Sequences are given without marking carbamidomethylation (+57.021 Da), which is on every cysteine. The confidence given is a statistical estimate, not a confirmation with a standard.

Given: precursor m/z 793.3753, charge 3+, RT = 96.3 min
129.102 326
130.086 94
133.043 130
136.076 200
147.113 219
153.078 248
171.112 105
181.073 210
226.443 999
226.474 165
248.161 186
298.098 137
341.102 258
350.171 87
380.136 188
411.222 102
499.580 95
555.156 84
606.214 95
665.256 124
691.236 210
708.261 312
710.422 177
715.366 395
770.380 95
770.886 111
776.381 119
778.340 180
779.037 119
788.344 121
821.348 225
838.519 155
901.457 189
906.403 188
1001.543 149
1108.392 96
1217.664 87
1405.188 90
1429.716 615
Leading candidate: [Carbamyl]-HCFYGLQPDSEYKISVYTK [85%]
Modified residues: carbamylation on the N-terminus
Chemical formula: C108H156N26O33S
Monoisotopic mass: 2377.1049 Da
Precursor error: -0.3 ppm
Share of listed intensity explained: 56%
Bonds covered: 11 of 18
Source protein: Collagen alpha-1(XIV) chain (COL14A1, Q05707)
Organism: Homo sapiens
Precursor neutral mass: 2377.104 Da
Fragment ions:
| m/z | ion |
|---|---|
| 129.10 | y1-H2O |
| 130.09 | y1-NH3 |
| 133.04 | immonium C(cam) |
| 136.08 | immonium Y |
| 147.11 | y1 |
| 153.08 | a1 |
| 171.11 | GL internal |
| 181.07 | b1 |
| 248.16 | y2 |
| 341.10 | b2 |
| 350.17 | SVY internal |
| 411.22 | y3 |
| 708.26 | b5 |
| 710.42 | y6 |
| 715.37 | y12++ |
| 770.38 | y13-H2O++ |
| 770.89 | y13-NH3++ |
| 821.35 | b6 |
| 838.52 | y7 |
| 1217.66 | y10 |
| 1429.72 | y12 |

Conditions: The specimen is from Homo sapiens. Conditions of this sample: material: decellularized placental extracellular matrix. Proteins were cut into peptides with trypsin. The mass spectrometer used for acquisition was Orbitrap Exploris 480.